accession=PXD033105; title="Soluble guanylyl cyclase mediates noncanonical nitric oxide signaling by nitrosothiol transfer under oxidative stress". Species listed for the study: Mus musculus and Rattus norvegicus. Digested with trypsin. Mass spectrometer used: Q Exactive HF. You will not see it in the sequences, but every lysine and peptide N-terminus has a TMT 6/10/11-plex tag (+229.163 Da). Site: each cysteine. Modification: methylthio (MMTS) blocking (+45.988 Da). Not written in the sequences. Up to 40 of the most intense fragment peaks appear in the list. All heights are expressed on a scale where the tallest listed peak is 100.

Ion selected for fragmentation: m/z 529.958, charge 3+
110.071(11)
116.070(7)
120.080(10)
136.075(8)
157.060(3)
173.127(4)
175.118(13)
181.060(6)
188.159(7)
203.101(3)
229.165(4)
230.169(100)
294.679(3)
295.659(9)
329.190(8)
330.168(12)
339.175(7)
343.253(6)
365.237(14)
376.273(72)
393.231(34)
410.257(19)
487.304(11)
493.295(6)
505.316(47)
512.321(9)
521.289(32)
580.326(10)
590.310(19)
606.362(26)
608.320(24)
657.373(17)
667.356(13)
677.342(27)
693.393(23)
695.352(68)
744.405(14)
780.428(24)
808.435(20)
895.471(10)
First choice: YQSSLSSTEK, 99%
Calculated monoisotopic mass: 1586.8557 Da
Share of listed intensity explained: 78%
Backbone bonds with an ion: 9 of 9
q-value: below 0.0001
Observed mass: 1586.852 Da
Stretches of unproven order: none
Matched peaks:
| m/z | ion |
|---|---|
| 376.273 | y1 |
| 505.316 | y2 |
| 606.362 | y3 |
| 693.393 | y4 |
| 780.428 | y5 |
| 393.231 | b1 |
| 521.289 | b2 |
| 608.320 | b3 |
| 695.352 | b4 |
| 808.435 | b5 |
| 895.471 | b6 |
| 487.304 | y2-H2O |
| 294.679 | y3-H2O(2+) |
| 590.310 | b3-H2O |
| 677.342 | b4-H2O |
| 365.237 | a1 |
| 493.295 | a2 |
| 580.326 | a3 |
| 667.356 | a4 |
| 136.075 | Y immonium |
| 230.169 | whole tag |